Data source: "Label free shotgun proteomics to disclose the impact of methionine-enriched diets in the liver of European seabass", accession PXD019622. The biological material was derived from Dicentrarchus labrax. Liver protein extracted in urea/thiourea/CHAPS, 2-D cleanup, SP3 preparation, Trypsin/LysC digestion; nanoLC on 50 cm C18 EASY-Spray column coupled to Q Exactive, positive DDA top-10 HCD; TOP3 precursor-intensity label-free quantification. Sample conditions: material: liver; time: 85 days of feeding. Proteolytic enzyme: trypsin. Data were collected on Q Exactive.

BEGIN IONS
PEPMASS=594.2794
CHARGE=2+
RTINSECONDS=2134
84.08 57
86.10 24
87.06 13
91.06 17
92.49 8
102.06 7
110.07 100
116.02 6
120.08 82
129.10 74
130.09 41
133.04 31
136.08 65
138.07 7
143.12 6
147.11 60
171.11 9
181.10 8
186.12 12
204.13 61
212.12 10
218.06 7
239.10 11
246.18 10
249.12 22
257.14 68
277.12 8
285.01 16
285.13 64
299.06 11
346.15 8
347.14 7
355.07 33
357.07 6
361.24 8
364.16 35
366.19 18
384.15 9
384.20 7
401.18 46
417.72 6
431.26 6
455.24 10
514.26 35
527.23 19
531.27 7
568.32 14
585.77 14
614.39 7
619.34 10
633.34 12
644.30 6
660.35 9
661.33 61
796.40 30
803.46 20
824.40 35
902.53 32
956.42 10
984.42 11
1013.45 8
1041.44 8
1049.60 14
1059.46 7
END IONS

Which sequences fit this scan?
REDIFYC[+57.0215]GK
Confidence: 0.99

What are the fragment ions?
147.11 y(1); 204.13 y(2); 364.16 y(3); 527.23 y(4); 401.18 b(3); 514.26 b(4); 661.33 b(5); 824.40 b(6); 984.42 b(7); 1041.44 b(8); 129.10 y(1)-H2O; 130.09 y(1)-NH3; 186.12 y(2)-H2O; 346.15 y(3)-H2O; 347.14 y(3)-NH3; 384.15 b(3)-NH3; 249.12 b(4)-NH3++; 644.30 b(5)-NH3; 633.34 a(5); 796.40 a(6); 956.42 a(7); 1013.45 a(8); 585.77 p-NH3++; 218.06 internal C[+57.0215]G; 84.08 immonium K-NH3; 86.10 immonium L/I; 102.06 immonium E; 120.08 immonium F; 133.04 immonium C(cam); 136.08 immonium Y
Likely co-fragmented peptide: HFVALSTNAVK, charge 2, m/z 593.83; its peaks: 246.18 y(2); 285.13 b(2); 384.20 b(3); 431.26 y(4); 455.24 b(4); 568.32 b(5); 619.34 y(6); 803.46 y(8); 902.53 y(9); 1049.60 y(10)